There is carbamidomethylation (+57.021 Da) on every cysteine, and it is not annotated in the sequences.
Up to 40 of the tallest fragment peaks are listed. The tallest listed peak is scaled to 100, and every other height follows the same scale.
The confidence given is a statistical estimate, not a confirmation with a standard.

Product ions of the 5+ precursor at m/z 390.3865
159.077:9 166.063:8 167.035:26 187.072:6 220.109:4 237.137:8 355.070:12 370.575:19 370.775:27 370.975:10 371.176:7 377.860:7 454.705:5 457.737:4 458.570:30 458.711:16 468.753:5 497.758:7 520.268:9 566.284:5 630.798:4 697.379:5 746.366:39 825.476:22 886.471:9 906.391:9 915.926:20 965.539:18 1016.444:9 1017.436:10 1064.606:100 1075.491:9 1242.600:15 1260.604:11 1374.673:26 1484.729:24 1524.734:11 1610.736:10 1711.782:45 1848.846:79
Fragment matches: 520.27 -> y4, 746.37 -> y6, 906.39 -> y7, 1610.74 -> y13, 1711.78 -> y14, 1848.85 -> y15, 370.58 -> y15^5, 237.14 -> b2, 457.74 -> b8^2, 1016.44 -> y8-H2O, 1017.44 -> y8-NH3, 915.93 -> y15-H2O^2, 370.78 -> y15^5+i, 370.98 -> y15^5+2i, 371.18 -> y15^5+3i
Leading candidate: VHTGERPHQCPECGKR
Estimated confidence: probable
Modifications: only the fixed ones
Theoretical neutral mass: 1946.8952 Da
Error: +0.5 ppm
Matched intensity: 44%
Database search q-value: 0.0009
Residues whose order the peaks leave open: G4-H8, P11-E12, C13-R16

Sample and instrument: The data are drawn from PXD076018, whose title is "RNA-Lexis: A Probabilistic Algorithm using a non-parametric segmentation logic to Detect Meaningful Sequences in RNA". The sample was obtained from Homo sapiens. Digestion of the proteins employed trypsin. Instrument used: Orbitrap Exploris 480. Fragments with a clear isotope pattern were recalculated as singly charged ions.